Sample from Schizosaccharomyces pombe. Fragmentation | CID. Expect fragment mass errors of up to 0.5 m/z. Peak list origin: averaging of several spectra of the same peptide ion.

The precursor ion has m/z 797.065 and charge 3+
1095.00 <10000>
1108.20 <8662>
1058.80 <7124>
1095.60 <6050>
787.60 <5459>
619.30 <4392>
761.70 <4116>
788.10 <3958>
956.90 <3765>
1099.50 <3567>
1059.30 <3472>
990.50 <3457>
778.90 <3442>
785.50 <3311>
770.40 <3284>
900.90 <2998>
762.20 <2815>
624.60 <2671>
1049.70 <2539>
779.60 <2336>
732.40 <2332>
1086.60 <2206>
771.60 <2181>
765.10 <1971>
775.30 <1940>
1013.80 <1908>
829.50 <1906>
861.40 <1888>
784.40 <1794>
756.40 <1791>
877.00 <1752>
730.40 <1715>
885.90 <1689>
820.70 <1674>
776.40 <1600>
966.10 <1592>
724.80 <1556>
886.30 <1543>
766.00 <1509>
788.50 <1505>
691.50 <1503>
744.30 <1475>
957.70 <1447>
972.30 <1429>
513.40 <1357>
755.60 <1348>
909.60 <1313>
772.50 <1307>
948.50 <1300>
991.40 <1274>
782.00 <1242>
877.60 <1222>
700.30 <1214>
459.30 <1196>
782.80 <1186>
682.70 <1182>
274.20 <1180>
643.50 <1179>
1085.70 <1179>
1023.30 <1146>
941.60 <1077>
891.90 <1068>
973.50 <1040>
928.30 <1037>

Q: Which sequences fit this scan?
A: TVYIGNIHADTTIEEIC[+57.0215]NAVR (99%)

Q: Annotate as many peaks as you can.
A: y2+ (274.20), y4+ (459.30), y5+ (619.30), b13-H2O++ (691.50), b13++ (700.30), y6+ (732.40), b14++ (765.10), b15++ (829.50), y7+ (861.40), b16++ (885.90), y17++ (956.90), b17++ (966.10), y8+ (990.50), y8+ isotope (991.40), y18++ (1013.80), b18++ (1023.30), b19-H2O++ (1049.70), b19++ (1058.80), y19++ (1095.00), b20++ (1108.20)

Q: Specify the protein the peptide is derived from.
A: Negative regulator of differentiation 1 (nrd1, Q09702), residues 324 to 344.